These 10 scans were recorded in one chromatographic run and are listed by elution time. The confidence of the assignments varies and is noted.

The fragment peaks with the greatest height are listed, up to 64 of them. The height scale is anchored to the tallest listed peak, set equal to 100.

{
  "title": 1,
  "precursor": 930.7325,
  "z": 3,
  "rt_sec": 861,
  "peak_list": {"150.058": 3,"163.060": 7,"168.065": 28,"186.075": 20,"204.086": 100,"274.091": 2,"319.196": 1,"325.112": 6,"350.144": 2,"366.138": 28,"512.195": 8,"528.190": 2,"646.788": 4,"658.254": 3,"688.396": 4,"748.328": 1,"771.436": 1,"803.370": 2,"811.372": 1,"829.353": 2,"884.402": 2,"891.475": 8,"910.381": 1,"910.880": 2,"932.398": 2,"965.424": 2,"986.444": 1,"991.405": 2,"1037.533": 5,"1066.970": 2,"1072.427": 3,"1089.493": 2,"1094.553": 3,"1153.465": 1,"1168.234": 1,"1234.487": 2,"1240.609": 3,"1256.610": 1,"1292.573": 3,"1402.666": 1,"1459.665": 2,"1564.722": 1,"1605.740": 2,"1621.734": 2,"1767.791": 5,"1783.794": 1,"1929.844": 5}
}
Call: unassigned

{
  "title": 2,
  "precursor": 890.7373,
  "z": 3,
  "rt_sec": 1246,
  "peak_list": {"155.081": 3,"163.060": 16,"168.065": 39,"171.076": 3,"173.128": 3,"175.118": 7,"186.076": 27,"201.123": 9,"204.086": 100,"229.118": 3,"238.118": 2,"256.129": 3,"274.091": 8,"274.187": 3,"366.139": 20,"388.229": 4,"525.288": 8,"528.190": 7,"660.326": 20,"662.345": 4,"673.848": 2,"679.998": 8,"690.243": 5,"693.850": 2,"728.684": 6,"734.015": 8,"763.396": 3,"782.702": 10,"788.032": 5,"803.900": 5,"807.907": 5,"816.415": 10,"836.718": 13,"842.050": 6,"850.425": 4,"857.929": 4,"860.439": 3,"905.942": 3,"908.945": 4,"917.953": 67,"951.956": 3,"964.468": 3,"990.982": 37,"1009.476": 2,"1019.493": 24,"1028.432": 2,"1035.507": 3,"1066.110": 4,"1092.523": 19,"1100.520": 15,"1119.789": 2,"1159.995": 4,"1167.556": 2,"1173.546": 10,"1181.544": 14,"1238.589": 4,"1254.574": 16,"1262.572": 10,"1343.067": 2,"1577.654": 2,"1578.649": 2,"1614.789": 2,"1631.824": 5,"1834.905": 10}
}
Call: DLGPTLANSTHHNVR, glycosylated (about 1038 Da of glycan, composition uncertain)
Match confidence: fairly high, 90%
Assignments: 175.118 -> y1, 274.187 -> y2, 388.229 -> y3, 525.288 -> y4, 662.345 -> y5, 763.396 -> y6, 850.425 -> y7, 964.468 -> y8, 1035.507 -> y9, 673.848 -> y12²⁺, 229.118 -> b2, 693.850 -> y13-NH3²⁺, 201.123 -> a2, 168.065 -> ox HexNAc-2H2O, 186.076 -> ox HexNAc-H2O, 204.086 -> ox HexNAc, 366.139 -> ox HexHexNAc, 528.190 -> ox Hex2HexNAc, 679.998 -> Y2³⁺, 728.684 -> Y2+Fuc³⁺, 734.015 -> Y3³⁺, 788.032 -> Y4³⁺, 816.415 -> Y0²⁺, 842.050 -> Y5³⁺, 917.953 -> Y1²⁺, 990.982 -> Y1+Fuc²⁺, 1019.493 -> Y2²⁺, 1092.523 -> Y2+Fuc²⁺, 1100.520 -> Y3²⁺, 1181.544 -> Y4²⁺, 1262.572 -> Y5²⁺, 1631.824 -> Y0, 1834.905 -> Y1, 155.081 -> int GP, 238.118 -> int GPT-H2O, 256.129 -> int GPT

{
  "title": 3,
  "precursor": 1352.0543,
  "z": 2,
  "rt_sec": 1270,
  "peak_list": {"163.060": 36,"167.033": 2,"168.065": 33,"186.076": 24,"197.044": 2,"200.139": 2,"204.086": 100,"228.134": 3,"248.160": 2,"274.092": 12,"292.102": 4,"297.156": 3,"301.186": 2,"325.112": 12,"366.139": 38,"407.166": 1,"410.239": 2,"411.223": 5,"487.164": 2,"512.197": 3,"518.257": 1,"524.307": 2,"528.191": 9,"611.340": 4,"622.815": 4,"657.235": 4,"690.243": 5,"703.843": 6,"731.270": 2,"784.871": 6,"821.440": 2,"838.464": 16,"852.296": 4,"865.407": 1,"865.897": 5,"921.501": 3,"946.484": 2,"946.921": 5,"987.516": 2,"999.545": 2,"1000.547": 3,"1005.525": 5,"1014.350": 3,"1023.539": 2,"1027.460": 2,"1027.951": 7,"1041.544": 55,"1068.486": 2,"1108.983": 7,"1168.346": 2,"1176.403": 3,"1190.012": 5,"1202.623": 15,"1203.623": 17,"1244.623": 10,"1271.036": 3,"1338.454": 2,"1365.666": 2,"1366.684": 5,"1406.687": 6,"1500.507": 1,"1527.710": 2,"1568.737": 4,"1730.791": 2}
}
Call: NISIYTK, glycosylated (about 1865 Da of glycan, composition uncertain)
Match confidence: fairly high, 90%
Assignments: 248.160 -> y2, 411.223 -> y3, 524.307 -> y4, 611.340 -> y5, 228.134 -> b2, 297.156 -> b3-H2O, 410.239 -> b4-H2O, 200.139 -> a2, 168.065 -> ox HexNAc-2H2O, 186.076 -> ox HexNAc-H2O, 204.086 -> ox HexNAc, 366.139 -> ox HexHexNAc, 528.191 -> ox Hex2HexNAc, 622.815 -> Y2²⁺, 703.843 -> Y3²⁺, 784.871 -> Y4²⁺, 838.464 -> Y0, 865.897 -> Y5²⁺, 1041.544 -> Y1, 1244.623 -> Y2, 1406.687 -> Y3, 1568.737 -> Y4, 1730.791 -> Y5

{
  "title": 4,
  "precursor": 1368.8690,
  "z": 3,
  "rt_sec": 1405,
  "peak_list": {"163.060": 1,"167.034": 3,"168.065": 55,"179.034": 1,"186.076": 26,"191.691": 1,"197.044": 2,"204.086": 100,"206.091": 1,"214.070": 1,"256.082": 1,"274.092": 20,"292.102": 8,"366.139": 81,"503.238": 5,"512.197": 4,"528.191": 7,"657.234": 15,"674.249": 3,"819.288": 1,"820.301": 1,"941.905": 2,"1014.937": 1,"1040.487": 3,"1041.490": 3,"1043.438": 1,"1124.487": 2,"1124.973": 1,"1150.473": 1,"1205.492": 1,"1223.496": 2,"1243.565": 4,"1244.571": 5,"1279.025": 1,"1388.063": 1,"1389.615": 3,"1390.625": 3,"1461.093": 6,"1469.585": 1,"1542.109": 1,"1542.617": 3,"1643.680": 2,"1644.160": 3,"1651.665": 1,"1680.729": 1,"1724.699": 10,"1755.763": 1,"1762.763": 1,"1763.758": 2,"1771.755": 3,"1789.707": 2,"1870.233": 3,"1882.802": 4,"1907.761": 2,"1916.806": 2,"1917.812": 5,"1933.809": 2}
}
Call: unassigned

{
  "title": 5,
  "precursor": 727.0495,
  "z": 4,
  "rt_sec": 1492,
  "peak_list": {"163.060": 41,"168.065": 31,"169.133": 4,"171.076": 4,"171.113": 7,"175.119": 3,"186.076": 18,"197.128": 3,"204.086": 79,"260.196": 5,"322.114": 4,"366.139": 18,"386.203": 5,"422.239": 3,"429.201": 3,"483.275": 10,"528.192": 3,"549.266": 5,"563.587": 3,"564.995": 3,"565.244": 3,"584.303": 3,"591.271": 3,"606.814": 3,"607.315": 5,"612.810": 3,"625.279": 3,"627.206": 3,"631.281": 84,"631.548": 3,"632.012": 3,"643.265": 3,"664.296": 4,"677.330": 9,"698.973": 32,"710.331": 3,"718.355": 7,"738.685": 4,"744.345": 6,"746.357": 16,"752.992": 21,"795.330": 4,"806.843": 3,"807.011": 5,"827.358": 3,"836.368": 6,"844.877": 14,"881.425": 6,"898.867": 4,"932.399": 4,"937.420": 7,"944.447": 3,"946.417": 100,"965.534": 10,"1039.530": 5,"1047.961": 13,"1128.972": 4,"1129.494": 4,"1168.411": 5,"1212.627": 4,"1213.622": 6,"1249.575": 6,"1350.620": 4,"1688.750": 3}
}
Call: SN(HexNAc2Hex5)HTGFLHMDC(cam)EIK
Match confidence: fairly high, 90%
Molecular formula: C117H185N23O58S2 | Precursor mass error: +0.5 ppm | Bond coverage: 8 of 13
Assignments: 260.196 -> y2, 549.266 -> y4, 664.296 -> y5, 795.330 -> y6, 932.399 -> y7, 1249.575 -> y10, 625.279 -> y10²⁺, 1350.620 -> y11, 744.345 -> y12²⁺, 322.114 -> b3-NH3, 168.065 -> ox HexNAc-2H2O, 186.076 -> ox HexNAc-H2O, 204.086 -> ox HexNAc, 366.139 -> ox HexHexNAc, 528.192 -> ox Hex2HexNAc, 563.587 -> Y0³⁺, 564.995 -> Y3⁴⁺, 631.281 -> Y1³⁺, 698.973 -> Y2³⁺, 752.992 -> Y3³⁺, 807.011 -> Y4³⁺, 844.877 -> Y0²⁺, 946.417 -> Y1²⁺, 1047.961 -> Y2²⁺, 1128.972 -> Y3²⁺, 1688.750 -> Y0, 565.244 -> Y3⁴⁺ M+1

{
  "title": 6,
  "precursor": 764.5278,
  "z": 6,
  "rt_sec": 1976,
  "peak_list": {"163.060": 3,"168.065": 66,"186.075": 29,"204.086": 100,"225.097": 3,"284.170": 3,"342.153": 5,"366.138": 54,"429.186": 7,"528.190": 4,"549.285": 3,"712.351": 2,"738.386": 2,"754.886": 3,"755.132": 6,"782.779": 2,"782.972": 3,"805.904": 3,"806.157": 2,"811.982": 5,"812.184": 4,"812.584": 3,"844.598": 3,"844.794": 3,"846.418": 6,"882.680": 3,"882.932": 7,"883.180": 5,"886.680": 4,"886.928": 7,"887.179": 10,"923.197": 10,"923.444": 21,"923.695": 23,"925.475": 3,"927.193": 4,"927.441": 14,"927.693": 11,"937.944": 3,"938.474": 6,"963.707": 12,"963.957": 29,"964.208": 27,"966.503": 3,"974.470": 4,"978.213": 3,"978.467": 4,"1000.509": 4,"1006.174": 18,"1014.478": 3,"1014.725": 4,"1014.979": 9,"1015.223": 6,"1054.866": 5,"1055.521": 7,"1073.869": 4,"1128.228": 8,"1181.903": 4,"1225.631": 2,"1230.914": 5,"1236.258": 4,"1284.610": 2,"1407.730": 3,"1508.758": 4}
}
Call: FGHSPLVNLTGGLSHASDVVLYHQHK carrying about 1769 Da of N-glycan of unsettled composition
Match confidence: fairly high, 90%
Assignments: 284.170 -> y2, 549.285 -> y4, 712.351 -> y5, 1225.631 -> y10, 342.153 -> b3, 429.186 -> b4, 738.386 -> b7, 886.928 -> b18-H2O²⁺, 168.065 -> ox HexNAc-2H2O, 186.075 -> ox HexNAc-H2O, 204.086 -> ox HexNAc, 366.138 -> ox HexHexNAc, 528.190 -> ox Hex2HexNAc, 754.886 -> Y1⁴⁺, 886.680 -> Y4⁴⁺, 927.193 -> Y5⁴⁺, 938.474 -> Y0³⁺, 1006.174 -> Y1³⁺, 1054.866 -> Y1+Fuc³⁺, 1073.869 -> Y2³⁺, 1181.903 -> Y4³⁺, 1508.758 -> Y1²⁺, 225.097 -> int HS, 755.132 -> Y1⁴⁺ M+1, 927.441 -> Y5⁴⁺ M+1, 927.693 -> Y5⁴⁺ M+2

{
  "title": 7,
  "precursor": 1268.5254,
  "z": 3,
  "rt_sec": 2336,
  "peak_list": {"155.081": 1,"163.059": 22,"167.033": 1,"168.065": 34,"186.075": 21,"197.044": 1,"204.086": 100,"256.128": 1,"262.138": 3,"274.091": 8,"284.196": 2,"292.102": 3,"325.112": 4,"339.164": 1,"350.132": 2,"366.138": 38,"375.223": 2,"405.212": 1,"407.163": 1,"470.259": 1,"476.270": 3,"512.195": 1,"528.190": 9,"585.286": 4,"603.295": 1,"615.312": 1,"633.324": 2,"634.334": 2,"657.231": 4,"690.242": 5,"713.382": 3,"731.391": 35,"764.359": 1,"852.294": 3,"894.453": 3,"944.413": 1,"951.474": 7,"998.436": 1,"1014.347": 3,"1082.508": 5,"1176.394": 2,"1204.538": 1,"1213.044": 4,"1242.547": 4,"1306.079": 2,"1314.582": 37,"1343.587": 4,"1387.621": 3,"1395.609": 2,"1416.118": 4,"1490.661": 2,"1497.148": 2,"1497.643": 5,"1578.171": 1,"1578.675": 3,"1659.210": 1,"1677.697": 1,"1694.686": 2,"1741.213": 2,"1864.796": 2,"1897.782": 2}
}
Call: LGIYADMGNFTC(cam)MGYPGTTLDK carrying about 1378 Da of N-glycan of unsettled composition
Match confidence: fairly high, 90%
Assignments: 262.138 -> y2, 375.223 -> y3, 476.270 -> y4, 634.334 -> y6, 731.391 -> y7, 894.453 -> y8, 951.474 -> y9, 1242.547 -> y11, 1490.661 -> y13, 284.196 -> b3, 633.324 -> b6, 764.359 -> b7, 1343.587 -> b12, 1694.686 -> b15, 713.382 -> y7-H2O, 615.312 -> b6-H2O, 168.065 -> ox HexNAc-2H2O, 186.075 -> ox HexNAc-H2O, 204.086 -> ox HexNAc, 366.138 -> ox HexHexNAc, 528.190 -> ox Hex2HexNAc, 944.413 -> Y2³⁺, 998.436 -> Y3³⁺, 1213.044 -> Y0²⁺, 1314.582 -> Y1²⁺, 1416.118 -> Y2²⁺, 1497.148 -> Y3²⁺, 1578.171 -> Y4²⁺, 1659.210 -> Y5²⁺, 155.081 -> int PG, 256.128 -> int PGT, 350.132 -> int YAD, 405.212 -> int GIYA, 470.259 -> int PGTTL, 585.286 -> int PGTTLD, 1497.643 -> Y3²⁺ M+1, 1578.675 -> Y4²⁺ M+1

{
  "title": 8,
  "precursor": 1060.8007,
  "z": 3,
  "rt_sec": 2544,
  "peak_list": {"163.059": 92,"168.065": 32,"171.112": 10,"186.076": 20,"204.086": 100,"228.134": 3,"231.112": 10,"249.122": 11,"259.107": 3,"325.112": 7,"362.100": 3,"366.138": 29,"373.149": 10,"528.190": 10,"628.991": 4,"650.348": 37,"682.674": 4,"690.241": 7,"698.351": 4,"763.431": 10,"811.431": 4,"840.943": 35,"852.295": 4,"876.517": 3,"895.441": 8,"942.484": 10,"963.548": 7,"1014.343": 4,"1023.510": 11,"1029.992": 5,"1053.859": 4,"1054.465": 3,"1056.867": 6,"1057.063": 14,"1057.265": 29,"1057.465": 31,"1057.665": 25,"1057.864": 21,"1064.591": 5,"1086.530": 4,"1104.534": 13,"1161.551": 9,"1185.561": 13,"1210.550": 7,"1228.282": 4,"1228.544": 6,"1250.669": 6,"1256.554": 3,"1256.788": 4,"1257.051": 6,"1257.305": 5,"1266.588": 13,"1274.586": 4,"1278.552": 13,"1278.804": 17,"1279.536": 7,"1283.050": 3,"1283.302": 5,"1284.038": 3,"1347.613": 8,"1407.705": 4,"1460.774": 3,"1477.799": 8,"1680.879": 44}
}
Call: LN(HexNAc2Hex8)WTSLLPASFTK
Match confidence: fairly high, 90%
Molecular formula: C134H214N18O69 | Precursor mass error: +0.4 ppm | Bond coverage: 6 of 12
Assignments: 650.348 -> y6, 763.431 -> y7, 876.517 -> y8, 963.548 -> y9, 1064.591 -> y10, 1250.669 -> y11, 228.134 -> b2, 698.351 -> b6-NH3, 811.431 -> b7-NH3, 168.065 -> ox HexNAc-2H2O, 186.076 -> ox HexNAc-H2O, 204.086 -> ox HexNAc, 366.138 -> ox HexHexNAc, 528.190 -> ox Hex2HexNAc, 682.674 -> Y3³⁺, 840.943 -> Y1²⁺, 942.484 -> Y2²⁺, 1023.510 -> Y3²⁺, 1104.534 -> Y4²⁺, 1185.561 -> Y5²⁺, 1477.799 -> Y0, 1680.879 -> Y1, 231.112 -> int FT-H2O, 249.122 -> int FT

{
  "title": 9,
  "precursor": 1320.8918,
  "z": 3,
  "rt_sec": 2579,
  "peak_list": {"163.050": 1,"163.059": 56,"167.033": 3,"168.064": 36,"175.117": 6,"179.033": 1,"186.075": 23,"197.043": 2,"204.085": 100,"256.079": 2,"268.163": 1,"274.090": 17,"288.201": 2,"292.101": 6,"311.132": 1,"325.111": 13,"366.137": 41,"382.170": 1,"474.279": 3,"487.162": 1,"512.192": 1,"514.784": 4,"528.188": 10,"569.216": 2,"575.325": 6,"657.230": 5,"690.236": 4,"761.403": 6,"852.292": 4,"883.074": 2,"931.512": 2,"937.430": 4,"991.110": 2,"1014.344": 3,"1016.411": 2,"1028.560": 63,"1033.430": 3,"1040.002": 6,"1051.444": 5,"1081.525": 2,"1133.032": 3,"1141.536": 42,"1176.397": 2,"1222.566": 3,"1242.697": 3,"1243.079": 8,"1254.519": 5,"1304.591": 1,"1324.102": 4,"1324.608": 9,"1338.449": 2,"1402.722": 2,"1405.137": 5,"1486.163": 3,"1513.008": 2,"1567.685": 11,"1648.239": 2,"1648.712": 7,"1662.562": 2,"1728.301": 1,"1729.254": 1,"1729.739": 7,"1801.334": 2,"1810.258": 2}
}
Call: TGYSGPNC(cam)TIPGLWTWLR, glycosylated (about 1882 Da of glycan, composition uncertain)
Match confidence: fairly high, 90%
Assignments: 175.117 -> y1, 288.201 -> y2, 474.279 -> y3, 575.325 -> y4, 761.403 -> y5, 931.512 -> y7, 1028.560 -> y8, 514.784 -> y8²⁺, 1242.697 -> y10, 1402.722 -> y11, 1051.444 -> b10, 1033.430 -> b10-H2O, 168.064 -> ox HexNAc-2H2O, 186.075 -> ox HexNAc-H2O, 204.085 -> ox HexNAc, 274.090 -> ox NeuAc-H2O, 292.101 -> ox NeuAc, 366.137 -> ox HexHexNAc, 512.192 -> ox HexHexNAcFuc, 528.188 -> ox Hex2HexNAc, 657.230 -> ox HexHexNAcNeuAc, 883.074 -> Y3³⁺, 991.110 -> Y5³⁺, 1040.002 -> Y0²⁺, 1141.536 -> Y1²⁺, 1243.079 -> Y2²⁺, 1324.102 -> Y3²⁺, 1405.137 -> Y4²⁺, 1486.163 -> Y5²⁺, 268.163 -> int IPG, 1324.608 -> Y3²⁺ M+1

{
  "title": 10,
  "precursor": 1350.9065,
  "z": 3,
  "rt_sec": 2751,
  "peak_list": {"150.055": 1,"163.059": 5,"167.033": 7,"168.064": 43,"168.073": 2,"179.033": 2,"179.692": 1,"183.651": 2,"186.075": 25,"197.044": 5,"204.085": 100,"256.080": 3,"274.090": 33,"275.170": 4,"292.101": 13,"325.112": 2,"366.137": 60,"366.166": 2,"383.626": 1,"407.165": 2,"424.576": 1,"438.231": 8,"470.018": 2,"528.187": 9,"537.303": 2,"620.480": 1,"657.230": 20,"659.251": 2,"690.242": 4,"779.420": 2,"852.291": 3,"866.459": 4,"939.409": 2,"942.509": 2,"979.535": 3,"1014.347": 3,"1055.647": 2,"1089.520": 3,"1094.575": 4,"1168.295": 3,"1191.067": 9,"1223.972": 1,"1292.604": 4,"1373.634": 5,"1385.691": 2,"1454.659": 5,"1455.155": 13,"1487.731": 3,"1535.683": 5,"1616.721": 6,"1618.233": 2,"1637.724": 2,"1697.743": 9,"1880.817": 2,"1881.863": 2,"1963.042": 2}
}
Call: SLTFN(HexNAc3Hex6NeuAc1)ETYQDISELVYGAK
Match confidence: fairly high, 90%
Molecular formula: C169H264N26O87 | Precursor mass error: -1.4 ppm | Bond coverage: 8 of 18
Assignments: 275.170 -> y3, 438.231 -> y4, 537.303 -> y5, 779.420 -> y7, 866.459 -> y8, 979.535 -> y9, 1094.575 -> y10, 1385.691 -> y12, 939.409 -> b8-NH3, 168.064 -> ox HexNAc-2H2O, 186.075 -> ox HexNAc-H2O, 204.085 -> ox HexNAc, 274.090 -> ox NeuAc-H2O, 292.101 -> ox NeuAc, 366.137 -> ox HexHexNAc, 528.187 -> ox Hex2HexNAc, 657.230 -> ox HexHexNAcNeuAc, 1089.520 -> Y0²⁺, 1191.067 -> Y1²⁺, 1292.604 -> Y2²⁺, 1373.634 -> Y3²⁺, 1454.659 -> Y4²⁺, 1535.683 -> Y5²⁺, 1455.155 -> Y4²⁺ M+1

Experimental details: Tissue samples come in paired C and N pieces from nine donors (G2–G10), possibly cancer and adjacent normal tissue. Plasma and RB samples were processed in triplicate with additional pretreatment variants (SMSC, RPR). Digestion protease: trypsin. The method of fragmentation was HCD.